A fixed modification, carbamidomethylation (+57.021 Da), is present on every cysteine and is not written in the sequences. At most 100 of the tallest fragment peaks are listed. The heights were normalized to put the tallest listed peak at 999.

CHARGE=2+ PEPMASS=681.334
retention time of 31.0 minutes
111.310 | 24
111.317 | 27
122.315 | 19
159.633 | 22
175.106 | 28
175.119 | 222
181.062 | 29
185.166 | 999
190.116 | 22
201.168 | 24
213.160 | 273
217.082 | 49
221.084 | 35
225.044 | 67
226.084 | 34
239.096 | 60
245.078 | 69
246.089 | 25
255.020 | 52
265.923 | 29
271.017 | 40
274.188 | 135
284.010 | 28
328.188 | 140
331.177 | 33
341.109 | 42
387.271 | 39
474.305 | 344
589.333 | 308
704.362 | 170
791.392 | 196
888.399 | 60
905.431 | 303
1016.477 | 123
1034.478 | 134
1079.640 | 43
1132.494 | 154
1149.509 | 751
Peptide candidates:
- IVDENSDDSIVR - 99%
Modified residues: none
Chemical formula: C55H92N16O24
Monoisotopic mass: 1360.6470 Da
Share of listed intensity explained: 83%
Organism: Homo sapiens
Stretches of unproven order: I1-V2
Interpreted peaks: 175.12 y1, 274.19 y2, 387.27 y3, 474.31 y4, 589.33 y5, 704.36 y6, 791.39 y7, 905.43 y8, 1034.48 y9, 1149.51 y10, 213.16 b2, 328.19 b3, 1016.48 y9-H2O, 185.17 a2, 217.08 int DE-CO, 245.08 int DE

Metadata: Sample: Homo sapiens. The technique used to fragment the peptides was HCD.